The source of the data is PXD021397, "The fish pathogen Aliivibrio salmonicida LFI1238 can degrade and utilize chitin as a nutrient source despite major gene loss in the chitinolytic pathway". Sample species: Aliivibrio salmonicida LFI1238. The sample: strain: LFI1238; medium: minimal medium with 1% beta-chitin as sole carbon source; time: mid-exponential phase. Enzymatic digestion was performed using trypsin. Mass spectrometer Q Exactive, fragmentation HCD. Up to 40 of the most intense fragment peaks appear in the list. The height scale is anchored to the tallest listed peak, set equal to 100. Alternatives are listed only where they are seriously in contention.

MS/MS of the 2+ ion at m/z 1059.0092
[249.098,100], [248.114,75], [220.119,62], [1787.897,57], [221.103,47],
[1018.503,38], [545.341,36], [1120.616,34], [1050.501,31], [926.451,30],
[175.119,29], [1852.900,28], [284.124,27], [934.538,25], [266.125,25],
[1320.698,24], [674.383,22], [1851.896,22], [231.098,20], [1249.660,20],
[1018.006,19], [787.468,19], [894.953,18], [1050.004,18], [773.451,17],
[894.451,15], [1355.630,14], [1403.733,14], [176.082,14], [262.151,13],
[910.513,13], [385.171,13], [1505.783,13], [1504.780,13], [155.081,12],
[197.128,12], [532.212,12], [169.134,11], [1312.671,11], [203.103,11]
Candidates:
1) QHPGETM[Oxidation]AEWFIEGLLSR	0.99
Modifications: oxidation on M7
Chemical formula: C94H141N25O29S
Labelled peaks: 175.119 y1 | 262.151 y2 | 545.341 y5 | 674.383 y6 | 787.468 y7 | 934.538 y8 | 1120.616 y9 | 1249.660 y10 | 1320.698 y11 | 1851.896 y16 | 926.451 y16^2 | 266.125 b2 | 1403.733 y12-CH4SO | 1504.780 y13-CH4SO | 1787.897 y16-CH4SO | 894.451 y16-CH4SO^2 | 248.114 b2-H2O | 249.098 b2-NH3 | 532.212 b5-NH3 | 1050.004 p-H2O^2 | 1050.501 p-NH3^2 | 155.081 PG internal | 203.103 ET-CO internal | 231.098 ET internal | 284.124 PGE internal | 385.171 PGET internal | 894.953 y16-CH4SO^2 isotope | 1505.783 y13-CH4SO isotope | 1852.900 y16 isotope